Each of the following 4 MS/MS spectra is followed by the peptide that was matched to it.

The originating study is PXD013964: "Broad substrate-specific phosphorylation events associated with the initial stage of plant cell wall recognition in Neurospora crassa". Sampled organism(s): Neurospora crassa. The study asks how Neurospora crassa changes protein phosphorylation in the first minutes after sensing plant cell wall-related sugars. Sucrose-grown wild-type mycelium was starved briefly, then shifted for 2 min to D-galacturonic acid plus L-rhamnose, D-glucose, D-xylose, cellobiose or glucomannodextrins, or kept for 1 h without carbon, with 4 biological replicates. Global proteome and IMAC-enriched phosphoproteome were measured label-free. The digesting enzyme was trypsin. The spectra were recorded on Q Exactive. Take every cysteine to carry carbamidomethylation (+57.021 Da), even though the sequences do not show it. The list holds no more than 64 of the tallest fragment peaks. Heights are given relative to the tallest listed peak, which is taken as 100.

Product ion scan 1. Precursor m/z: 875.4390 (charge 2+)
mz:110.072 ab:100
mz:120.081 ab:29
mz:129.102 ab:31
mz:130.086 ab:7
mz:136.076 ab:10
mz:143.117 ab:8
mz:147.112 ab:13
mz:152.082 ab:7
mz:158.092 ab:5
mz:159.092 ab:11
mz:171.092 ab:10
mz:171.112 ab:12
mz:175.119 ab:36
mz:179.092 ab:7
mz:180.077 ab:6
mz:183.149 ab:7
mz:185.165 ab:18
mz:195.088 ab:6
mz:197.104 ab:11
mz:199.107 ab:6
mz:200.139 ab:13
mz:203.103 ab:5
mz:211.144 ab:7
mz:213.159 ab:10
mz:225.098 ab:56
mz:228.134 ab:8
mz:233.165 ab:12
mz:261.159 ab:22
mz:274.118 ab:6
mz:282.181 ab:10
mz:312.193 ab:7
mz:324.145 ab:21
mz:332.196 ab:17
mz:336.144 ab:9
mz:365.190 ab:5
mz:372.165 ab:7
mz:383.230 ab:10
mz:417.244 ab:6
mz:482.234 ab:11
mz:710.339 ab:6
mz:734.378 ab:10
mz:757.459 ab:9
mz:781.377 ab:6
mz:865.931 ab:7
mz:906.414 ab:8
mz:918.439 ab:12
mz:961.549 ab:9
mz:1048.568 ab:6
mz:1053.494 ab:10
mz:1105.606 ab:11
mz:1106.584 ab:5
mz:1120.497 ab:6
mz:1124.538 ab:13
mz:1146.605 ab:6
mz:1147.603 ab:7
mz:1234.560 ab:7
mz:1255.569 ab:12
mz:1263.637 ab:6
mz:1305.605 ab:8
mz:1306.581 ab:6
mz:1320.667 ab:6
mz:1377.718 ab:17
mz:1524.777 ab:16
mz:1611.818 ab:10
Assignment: LFAIANAMHAGYTVDR, probability 0.99
Neutral mass: 1748.863 Da
Peak identities:
mz:110.072 ab:100 "H immonium"
mz:120.081 ab:29 "F immonium"
mz:129.102 ab:31 "?"
mz:130.086 ab:7 "?"
mz:136.076 ab:10 "Y immonium"
mz:143.117 ab:8 "?"
mz:147.112 ab:13 "?"
mz:152.082 ab:7 "?"
mz:158.092 ab:5 "y1-NH3"
mz:159.092 ab:11 "?"
mz:171.092 ab:10 "?"
mz:171.112 ab:12 "?"
mz:175.119 ab:36 "y1"
mz:179.092 ab:7 "?"
mz:180.077 ab:6 "?"
mz:183.149 ab:7 "?"
mz:185.165 ab:18 "?"
mz:195.088 ab:6 "?"
mz:197.104 ab:11 "?"
mz:199.107 ab:6 "?"
mz:200.139 ab:13 "?"
mz:203.103 ab:5 "?"
mz:211.144 ab:7 "?"
mz:213.159 ab:10 "?"
mz:225.098 ab:56 "?"
mz:228.134 ab:8 "?"
mz:233.165 ab:12 "a2"
mz:261.159 ab:22 "b2"
mz:274.118 ab:6 "?"
mz:282.181 ab:10 "?"
mz:312.193 ab:7 "?"
mz:324.145 ab:21 "?"
mz:332.196 ab:17 "b3"
mz:336.144 ab:9 "?"
mz:365.190 ab:5 "?"
mz:372.165 ab:7 "?"
mz:383.230 ab:10 "?"
mz:417.244 ab:6 "?"
mz:482.234 ab:11 "?"
mz:710.339 ab:6 "y6"
mz:734.378 ab:10 "?"
mz:757.459 ab:9 "?"
mz:781.377 ab:6 "y7"
mz:865.931 ab:7 "?"
mz:906.414 ab:8 "?"
mz:918.439 ab:12 "y8"
mz:961.549 ab:9 "?"
mz:1048.568 ab:6 "?"
mz:1053.494 ab:10 "?"
mz:1105.606 ab:11 "?"
mz:1106.584 ab:5 "?"
mz:1120.497 ab:6 "?"
mz:1124.538 ab:13 "?"
mz:1146.605 ab:6 "?"
mz:1147.603 ab:7 "?"
mz:1234.560 ab:7 "y11"
mz:1255.569 ab:12 "?"
mz:1263.637 ab:6 "?"
mz:1305.605 ab:8 "y12"
mz:1306.581 ab:6 "?"
mz:1320.667 ab:6 "?"
mz:1377.718 ab:17 "?"
mz:1524.777 ab:16 "?"
mz:1611.818 ab:10 "?"

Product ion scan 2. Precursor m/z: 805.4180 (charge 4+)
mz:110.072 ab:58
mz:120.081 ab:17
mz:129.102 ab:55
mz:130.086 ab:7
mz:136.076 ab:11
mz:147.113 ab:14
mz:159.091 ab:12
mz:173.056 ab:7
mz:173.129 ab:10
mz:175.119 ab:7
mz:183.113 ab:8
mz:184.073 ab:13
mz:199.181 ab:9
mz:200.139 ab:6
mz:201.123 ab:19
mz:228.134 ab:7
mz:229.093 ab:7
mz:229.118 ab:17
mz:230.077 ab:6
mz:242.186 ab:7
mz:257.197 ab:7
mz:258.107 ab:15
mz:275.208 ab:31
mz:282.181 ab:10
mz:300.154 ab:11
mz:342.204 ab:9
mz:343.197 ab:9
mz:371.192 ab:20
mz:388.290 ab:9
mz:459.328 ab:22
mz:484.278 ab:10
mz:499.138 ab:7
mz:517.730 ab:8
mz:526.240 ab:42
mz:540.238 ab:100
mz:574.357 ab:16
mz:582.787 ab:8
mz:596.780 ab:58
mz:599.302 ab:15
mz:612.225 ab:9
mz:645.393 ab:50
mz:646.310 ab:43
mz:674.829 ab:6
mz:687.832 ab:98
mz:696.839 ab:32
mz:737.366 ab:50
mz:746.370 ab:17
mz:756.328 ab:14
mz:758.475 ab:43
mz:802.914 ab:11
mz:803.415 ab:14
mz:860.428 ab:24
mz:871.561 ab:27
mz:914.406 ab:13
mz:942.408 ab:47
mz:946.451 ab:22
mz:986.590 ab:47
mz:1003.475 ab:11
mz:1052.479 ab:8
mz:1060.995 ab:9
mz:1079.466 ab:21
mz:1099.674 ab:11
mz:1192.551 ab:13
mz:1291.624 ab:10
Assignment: RYESYGWHIVTVLDGDNNLDLIADAIKK, probability 0.99
Neutral mass: 3217.643 Da
Peak identities:
mz:110.072 ab:58 "H immonium"
mz:120.081 ab:17 "?"
mz:129.102 ab:55 "y1-H2O"
mz:130.086 ab:7 "y1-NH3"
mz:136.076 ab:11 "Y immonium"
mz:147.113 ab:14 "y1"
mz:159.091 ab:12 "W immonium"
mz:173.056 ab:7 "internal DG"
mz:173.129 ab:10 "internal VT-CO"
mz:175.119 ab:7 "?"
mz:183.113 ab:8 "internal VT-H2O"
mz:184.073 ab:13 "?"
mz:199.181 ab:9 "?"
mz:200.139 ab:6 "internal NL-CO"
mz:201.123 ab:19 "internal VT"
mz:228.134 ab:7 "internal NL"
mz:229.093 ab:7 "internal NN"
mz:229.118 ab:17 "internal LD"
mz:230.077 ab:6 "internal DN"
mz:242.186 ab:7 "internal IK"
mz:257.197 ab:7 "y2-H2O"
mz:258.107 ab:15 "internal ADA"
mz:275.208 ab:31 "y2"
mz:282.181 ab:10 "?"
mz:300.154 ab:11 "internal IAD"
mz:342.204 ab:9 "internal LDL"
mz:343.197 ab:9 "?"
mz:371.192 ab:20 "internal IADA"
mz:388.290 ab:9 "y3"
mz:459.328 ab:22 "y4"
mz:484.278 ab:10 "?"
mz:499.138 ab:7 "?"
mz:517.730 ab:8 "?"
mz:526.240 ab:42 "?"
mz:540.238 ab:100 "b8^2"
mz:574.357 ab:16 "y5"
mz:582.787 ab:8 "?"
mz:596.780 ab:58 "b9^2"
mz:599.302 ab:15 "?"
mz:612.225 ab:9 "?"
mz:645.393 ab:50 "y6"
mz:646.310 ab:43 "b10^2"
mz:674.829 ab:6 "?"
mz:687.832 ab:98 "b11-H2O^2"
mz:696.839 ab:32 "b11^2"
mz:737.366 ab:50 "b12-H2O^2"
mz:746.370 ab:17 "b12^2"
mz:756.328 ab:14 "b6"
mz:758.475 ab:43 "y7"
mz:802.914 ab:11 "b13^2"
mz:803.415 ab:14 "b13^2 M+1"
mz:860.428 ab:24 "b14^2"
mz:871.561 ab:27 "y8"
mz:914.406 ab:13 "?"
mz:942.408 ab:47 "b7"
mz:946.451 ab:22 "b16^2"
mz:986.590 ab:47 "y9"
mz:1003.475 ab:11 "b17^2"
mz:1052.479 ab:8 "?"
mz:1060.995 ab:9 "?"
mz:1079.466 ab:21 "b8"
mz:1099.674 ab:11 "y10"
mz:1192.551 ab:13 "b9"
mz:1291.624 ab:10 "b10"

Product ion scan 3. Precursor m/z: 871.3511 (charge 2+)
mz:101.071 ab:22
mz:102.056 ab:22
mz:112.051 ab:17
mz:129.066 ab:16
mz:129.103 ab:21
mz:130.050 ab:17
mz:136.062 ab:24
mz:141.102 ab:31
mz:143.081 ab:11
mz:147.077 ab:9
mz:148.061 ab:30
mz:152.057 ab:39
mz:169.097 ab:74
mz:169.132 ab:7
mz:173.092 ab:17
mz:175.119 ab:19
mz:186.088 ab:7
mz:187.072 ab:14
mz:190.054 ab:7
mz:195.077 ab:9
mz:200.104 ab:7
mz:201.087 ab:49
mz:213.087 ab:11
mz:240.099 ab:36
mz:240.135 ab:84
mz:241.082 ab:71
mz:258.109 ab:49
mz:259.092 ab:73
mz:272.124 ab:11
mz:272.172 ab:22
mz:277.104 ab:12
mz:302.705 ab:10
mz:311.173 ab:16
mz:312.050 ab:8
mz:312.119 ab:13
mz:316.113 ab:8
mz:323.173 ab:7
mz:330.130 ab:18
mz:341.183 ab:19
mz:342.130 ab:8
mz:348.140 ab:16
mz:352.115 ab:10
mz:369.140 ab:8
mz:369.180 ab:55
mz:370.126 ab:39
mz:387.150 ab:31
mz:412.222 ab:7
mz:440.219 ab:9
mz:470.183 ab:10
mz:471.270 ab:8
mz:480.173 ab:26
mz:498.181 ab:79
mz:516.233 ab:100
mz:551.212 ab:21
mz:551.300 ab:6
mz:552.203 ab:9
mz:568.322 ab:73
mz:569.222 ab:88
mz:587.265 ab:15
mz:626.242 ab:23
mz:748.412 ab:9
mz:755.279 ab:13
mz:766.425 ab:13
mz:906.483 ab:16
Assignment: [-17.0265]-QEEQAGEEEAAAPAAEE, probability 0.99
Neutral mass: 1740.688 Da
Peak identities:
mz:101.071 ab:22 "Q immonium"
mz:102.056 ab:22 "E immonium"
mz:112.051 ab:17 "?"
mz:129.066 ab:16 "internal AG"
mz:129.103 ab:21 "?"
mz:130.050 ab:17 "y1-H2O"
mz:136.062 ab:24 "?"
mz:141.102 ab:31 "internal AP-CO"
mz:143.081 ab:11 "internal AA"
mz:147.077 ab:9 "?"
mz:148.061 ab:30 "y1"
mz:152.057 ab:39 "?"
mz:169.097 ab:74 "internal AP"
mz:169.132 ab:7 "?"
mz:173.092 ab:17 "internal EA-CO"
mz:175.119 ab:19 "?"
mz:186.088 ab:7 "?"
mz:187.072 ab:14 "internal GE"
mz:190.054 ab:7 "?"
mz:195.077 ab:9 "?"
mz:200.104 ab:7 "internal QA"
mz:201.087 ab:49 "internal EA"
mz:213.087 ab:11 "a2"
mz:240.099 ab:36 "internal EQ-H2O"
mz:240.135 ab:84 "internal AAP"
mz:241.082 ab:71 "b2"
mz:258.109 ab:49 "internal EQ"
mz:259.092 ab:73 "y2-H2O"
mz:272.124 ab:11 "internal EAA"
mz:272.172 ab:22 "?"
mz:277.104 ab:12 "y2"
mz:302.705 ab:10 "?"
mz:311.173 ab:16 "internal AAAP"
mz:312.050 ab:8 "?"
mz:312.119 ab:13 "?"
mz:316.113 ab:8 "internal GEE"
mz:323.173 ab:7 "?"
mz:330.130 ab:18 "y3-H2O"
mz:341.183 ab:19 "?"
mz:342.130 ab:8 "a3"
mz:348.140 ab:16 "y3"
mz:352.115 ab:10 "b3-H2O"
mz:369.140 ab:8 "internal EEQ-H2O"
mz:369.180 ab:55 "internal PAAE"
mz:370.126 ab:39 "b3"
mz:387.150 ab:31 "internal EEQ"
mz:412.222 ab:7 "?"
mz:440.219 ab:9 "?"
mz:470.183 ab:10 "?"
mz:471.270 ab:8 "?"
mz:480.173 ab:26 "b4-H2O"
mz:498.181 ab:79 "b4"
mz:516.233 ab:100 "y5"
mz:551.212 ab:21 "b5-H2O"
mz:551.300 ab:6 "?"
mz:552.203 ab:9 "b5-NH3"
mz:568.322 ab:73 "?"
mz:569.222 ab:88 "b5"
mz:587.265 ab:15 "y6"
mz:626.242 ab:23 "b6"
mz:748.412 ab:9 "?"
mz:755.279 ab:13 "b7"
mz:766.425 ab:13 "?"
mz:906.483 ab:16 "?"

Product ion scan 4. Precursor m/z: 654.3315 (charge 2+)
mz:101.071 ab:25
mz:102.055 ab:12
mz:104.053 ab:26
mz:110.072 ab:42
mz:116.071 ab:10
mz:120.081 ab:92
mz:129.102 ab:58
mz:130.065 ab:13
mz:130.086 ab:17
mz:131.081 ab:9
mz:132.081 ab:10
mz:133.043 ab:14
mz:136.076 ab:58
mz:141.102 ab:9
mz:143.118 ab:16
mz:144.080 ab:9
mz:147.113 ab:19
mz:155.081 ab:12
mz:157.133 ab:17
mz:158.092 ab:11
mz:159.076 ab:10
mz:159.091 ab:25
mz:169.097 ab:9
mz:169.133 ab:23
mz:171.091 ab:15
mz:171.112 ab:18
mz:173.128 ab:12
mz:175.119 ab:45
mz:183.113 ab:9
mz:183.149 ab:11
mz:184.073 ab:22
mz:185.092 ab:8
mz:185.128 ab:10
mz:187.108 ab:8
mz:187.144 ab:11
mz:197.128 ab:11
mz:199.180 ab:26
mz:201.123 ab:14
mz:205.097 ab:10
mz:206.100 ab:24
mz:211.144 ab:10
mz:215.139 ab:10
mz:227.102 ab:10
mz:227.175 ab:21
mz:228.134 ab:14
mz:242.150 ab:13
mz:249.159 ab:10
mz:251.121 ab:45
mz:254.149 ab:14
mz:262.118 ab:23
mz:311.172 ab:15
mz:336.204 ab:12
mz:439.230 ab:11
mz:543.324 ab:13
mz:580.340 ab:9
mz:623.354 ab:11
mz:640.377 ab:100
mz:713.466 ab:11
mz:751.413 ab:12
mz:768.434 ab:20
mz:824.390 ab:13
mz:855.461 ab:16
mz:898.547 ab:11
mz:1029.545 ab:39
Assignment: MFGGFQPPALSR, probability 0.90
Neutral mass: 1306.648 Da
Peak identities:
mz:101.071 ab:25 "Q immonium"
mz:102.055 ab:12 "?"
mz:104.053 ab:26 "M immonium"
mz:110.072 ab:42 "?"
mz:116.071 ab:10 "?"
mz:120.081 ab:92 "F immonium"
mz:129.102 ab:58 "?"
mz:130.065 ab:13 "?"
mz:130.086 ab:17 "?"
mz:131.081 ab:9 "?"
mz:132.081 ab:10 "?"
mz:133.043 ab:14 "?"
mz:136.076 ab:58 "?"
mz:141.102 ab:9 "?"
mz:143.118 ab:16 "?"
mz:144.080 ab:9 "?"
mz:147.113 ab:19 "?"
mz:155.081 ab:12 "?"
mz:157.133 ab:17 "?"
mz:158.092 ab:11 "y1-NH3"
mz:159.076 ab:10 "?"
mz:159.091 ab:25 "?"
mz:169.097 ab:9 "?"
mz:169.133 ab:23 "?"
mz:171.091 ab:15 "?"
mz:171.112 ab:18 "?"
mz:173.128 ab:12 "?"
mz:175.119 ab:45 "y1"
mz:183.113 ab:9 "?"
mz:183.149 ab:11 "?"
mz:184.073 ab:22 "?"
mz:185.092 ab:8 "?"
mz:185.128 ab:10 "?"
mz:187.108 ab:8 "?"
mz:187.144 ab:11 "?"
mz:197.128 ab:11 "?"
mz:199.180 ab:26 "?"
mz:201.123 ab:14 "?"
mz:205.097 ab:10 "?"
mz:206.100 ab:24 "?"
mz:211.144 ab:10 "?"
mz:215.139 ab:10 "?"
mz:227.102 ab:10 "?"
mz:227.175 ab:21 "?"
mz:228.134 ab:14 "?"
mz:242.150 ab:13 "?"
mz:249.159 ab:10 "?"
mz:251.121 ab:45 "a2"
mz:254.149 ab:14 "?"
mz:262.118 ab:23 "internal FGG"
mz:311.172 ab:15 "?"
mz:336.204 ab:12 "?"
mz:439.230 ab:11 "?"
mz:543.324 ab:13 "y5"
mz:580.340 ab:9 "?"
mz:623.354 ab:11 "y6-NH3"
mz:640.377 ab:100 "y6"
mz:713.466 ab:11 "?"
mz:751.413 ab:12 "y7-NH3"
mz:768.434 ab:20 "y7"
mz:824.390 ab:13 "?"
mz:855.461 ab:16 "?"
mz:898.547 ab:11 "?"
mz:1029.545 ab:39 "y10"